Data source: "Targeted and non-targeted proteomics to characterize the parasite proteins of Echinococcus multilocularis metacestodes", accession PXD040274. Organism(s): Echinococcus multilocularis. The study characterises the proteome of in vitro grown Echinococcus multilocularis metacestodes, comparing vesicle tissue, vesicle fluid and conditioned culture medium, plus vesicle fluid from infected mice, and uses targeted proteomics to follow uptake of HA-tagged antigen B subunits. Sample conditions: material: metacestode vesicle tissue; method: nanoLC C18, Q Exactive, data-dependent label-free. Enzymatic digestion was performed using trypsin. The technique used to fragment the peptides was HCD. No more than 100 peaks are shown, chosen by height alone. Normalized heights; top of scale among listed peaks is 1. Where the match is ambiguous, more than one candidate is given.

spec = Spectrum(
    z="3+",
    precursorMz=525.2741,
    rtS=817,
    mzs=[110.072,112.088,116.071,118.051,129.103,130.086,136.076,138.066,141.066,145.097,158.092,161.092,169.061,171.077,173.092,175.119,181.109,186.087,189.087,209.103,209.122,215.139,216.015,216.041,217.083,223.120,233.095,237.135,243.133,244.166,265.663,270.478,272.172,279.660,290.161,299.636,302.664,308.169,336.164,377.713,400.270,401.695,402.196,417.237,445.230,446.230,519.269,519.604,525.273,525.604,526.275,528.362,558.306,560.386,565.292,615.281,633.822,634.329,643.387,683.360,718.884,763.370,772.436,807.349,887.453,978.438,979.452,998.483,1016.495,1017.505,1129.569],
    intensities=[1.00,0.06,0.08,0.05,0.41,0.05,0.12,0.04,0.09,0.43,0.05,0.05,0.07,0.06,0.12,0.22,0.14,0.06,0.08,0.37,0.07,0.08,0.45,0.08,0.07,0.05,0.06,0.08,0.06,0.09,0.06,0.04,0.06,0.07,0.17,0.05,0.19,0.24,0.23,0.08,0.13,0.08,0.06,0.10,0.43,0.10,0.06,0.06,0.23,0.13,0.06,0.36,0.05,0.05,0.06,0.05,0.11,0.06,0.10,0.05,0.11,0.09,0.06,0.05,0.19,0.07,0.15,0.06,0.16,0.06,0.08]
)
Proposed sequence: HAVHLEDEDKRPK (0.99)
Mods: none; Formula: C67H108N22O22; Mass error: -0.2 ppm; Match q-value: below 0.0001; Protein's organism: Echinococcus multilocularis; Neutral mass: 1572.800 Da; Residues whose order the peaks leave open: P12-K13
Peak labels: 110.072 -> imm H, 445.230 -> b(4), 129.103 -> y(1)-H2O, 209.103 -> b(2), 528.362 -> y(4), 308.169 -> b(3), 525.273 -> parent+++, 887.453 -> y(7), 290.161 -> b(3)-H2O, 1016.495 -> y(8), 181.109 -> a(2), 525.604 -> parent+++ M+1, 400.270 -> y(3), 633.822 -> y(10)++, 718.884 -> y(12)++, 417.237 -> a(4), 446.230 -> b(4) M+1, 643.387 -> y(5), 244.166 -> y(2), 237.135 -> internal VH, 377.713 -> y(6)-H2O++, 1129.569 -> y(9), 215.139 -> internal LE-CO, 401.695 -> b(7)++, 279.660 -> b(5)++, 519.604 -> parent-H2O+++ M+1, 772.436 -> y(6), 1017.505 -> y(8) M+1, 519.269 -> parent-H2O+++, 402.196 -> b(7)++ M+1, 634.329 -> y(10)++ M+1, 998.483 -> y(8)-H2O, 112.088 -> imm R-NH3, 243.133 -> internal LE, 565.292 -> y(9)++, 223.120 -> b(4)++, 130.086 -> y(1)-NH3, 683.360 -> y(11)++, 558.306 -> b(5)